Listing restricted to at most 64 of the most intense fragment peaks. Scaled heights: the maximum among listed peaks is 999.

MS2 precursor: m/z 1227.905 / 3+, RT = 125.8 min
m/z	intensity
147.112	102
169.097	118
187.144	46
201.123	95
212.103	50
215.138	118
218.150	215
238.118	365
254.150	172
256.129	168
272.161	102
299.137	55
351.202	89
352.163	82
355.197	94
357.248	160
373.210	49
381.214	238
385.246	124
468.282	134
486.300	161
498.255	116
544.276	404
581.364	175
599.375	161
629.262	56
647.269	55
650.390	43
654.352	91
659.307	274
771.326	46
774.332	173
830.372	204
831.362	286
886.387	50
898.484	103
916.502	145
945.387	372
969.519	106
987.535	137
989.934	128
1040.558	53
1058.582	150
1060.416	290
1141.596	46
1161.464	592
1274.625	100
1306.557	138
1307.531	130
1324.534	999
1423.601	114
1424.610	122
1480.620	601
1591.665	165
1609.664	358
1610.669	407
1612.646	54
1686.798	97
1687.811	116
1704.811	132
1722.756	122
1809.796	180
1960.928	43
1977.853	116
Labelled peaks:
- y(1) +K, 147.112
- y(2) +A, 218.150
- y(3) +Y, 381.214
- y(4) +Y, 544.276
- y(5) +D, 659.307
- y(6) +N[Deamidated], 774.332
- y(7) +G, 831.362
- y(8) +N, 945.387
- y(9) +D, 1060.416
- y(10) +T, 1161.464
- y(11) +Y, 1324.534
- y(12) +V, 1423.601
- y(13) +G, 1480.620
- y(14) +E, 1609.664
- y(15) +I, 1722.756
- y(16) +S, 1809.796
- y(18) +PA, 1977.853
- b(2) +LT, 215.138
- b(3) +G, 272.161
- b(4) +I, 385.246
- b(5) +T, 486.300
- b(6) +L, 599.375
- b(9) +STE, 916.502
- b(10) +A, 987.535
- b(11) +A, 1058.582
- b(13) +TD, 1274.625
- b(18), 1704.811
- y(2)-17, 201.123
- y(11)-17, 1307.531
- y(14)-18, 1591.665
- b(3)-18, 254.150
- b(5)-18, 468.282
- b(6)-18, 581.364
- b(9)-18, 898.484
- b(10)-18, 969.519
- b(11)-18, 1040.558
- b(12)-18, 1141.596
- b(18)-18, 1686.798
- b(18)-17, 1687.811
- a(2), 187.144
- a(4), 357.248
- internal-PA, 169.097
- internal-NP, 212.103
- internal-PAS-18, 238.118
- internal-PAS, 256.129
- internal-TGIT, 373.210
- internal-PASIE, 498.255
- y(12) 13C, 1424.610
- y(14) 13C, 1610.669
Peptide call: LTGITLSTEAATDTGGTNPASIEGVYTDNGN[Deamidated]DYYAK
Confidence: possible
Lower-ranked matches: LTGITLSTEAATDTGGTNPASIEGVYTDN[Deamidated]GNDYYAK (possible)
Taxon: Escherichia coli

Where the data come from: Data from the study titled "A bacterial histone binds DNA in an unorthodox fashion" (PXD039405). Sample details: organism: Bdellovibrio bacteriovorus; material: cells; extract: whole cell extract; method: Q Exactive, HCD, 120 min gradient. Protein cleavage by trypsin. Fragmentation: HCD.